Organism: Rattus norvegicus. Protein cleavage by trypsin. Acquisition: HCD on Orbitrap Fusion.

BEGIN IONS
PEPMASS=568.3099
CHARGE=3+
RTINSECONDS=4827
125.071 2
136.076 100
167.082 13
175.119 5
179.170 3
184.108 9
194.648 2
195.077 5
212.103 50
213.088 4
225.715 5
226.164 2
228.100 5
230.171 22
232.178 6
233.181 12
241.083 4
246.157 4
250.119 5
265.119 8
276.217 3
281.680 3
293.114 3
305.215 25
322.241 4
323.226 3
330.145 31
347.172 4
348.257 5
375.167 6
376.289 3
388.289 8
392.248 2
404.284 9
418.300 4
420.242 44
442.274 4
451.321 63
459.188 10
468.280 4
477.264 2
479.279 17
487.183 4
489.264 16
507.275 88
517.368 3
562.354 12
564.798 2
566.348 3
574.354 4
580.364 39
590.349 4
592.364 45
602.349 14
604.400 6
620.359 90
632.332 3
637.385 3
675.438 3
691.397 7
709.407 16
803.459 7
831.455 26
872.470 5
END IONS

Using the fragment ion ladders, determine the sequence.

The precursor is at m/z 568.3099, its charge is 3+, and its neutral mass is 1701.908 Da.

Series: y; read from: C-terminus; start: water plus a proton (19.018):
y1 451.321: +432.303 = K(+304.21)
y2 580.364: +129.043 = E
y3 709.407: +129.043 = E
y4 872.470: +163.063 = Y
Interval from the last y ion to the full peptide (MH+): 830.45 = a gap, not read here

b-ion series, N-terminus onward, starting at 1.007 (a proton):
b1 420.242: +419.235 = D with the terminal +304.21
b2 507.275: +87.033 = S
b3 620.359: +113.084 = L/I
b5 831.455: +211.096 = a mass that would fit N + P

So far the sequence reads [+304.2071]-DSL<gap 211.096>YEEK[+304.2071], with masses in place of the unread parts. L = Leu or Ile.

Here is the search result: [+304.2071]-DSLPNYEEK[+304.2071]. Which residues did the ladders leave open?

211.096 = PN (calculated 211.096)
Total: 1701.907 Da calculated, 1701.908 Da from the precursor.

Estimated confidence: very high, 99%
Fragment ions: 136.076 = Imm-Y, 184.108 = int. PN-CO, 212.103 = int. PN, 226.164 = y1²⁺, 265.119 = int. YE-CO, 281.680 = y2-H2O²⁺, 293.114 = int. YE, 305.215 = intact tag, 375.167 = int. PNY, 392.248 = a1, 420.242 = b1, 451.321 = y1, 479.279 = a2, 489.264 = b2-H2O, 507.275 = b2, 562.354 = y2-H2O, 580.364 = y2, 592.364 = a3, 602.349 = b3-H2O, 620.359 = b3, 691.397 = y3-H2O, 709.407 = y3, 803.459 = a5, 831.455 = b5, 872.470 = y4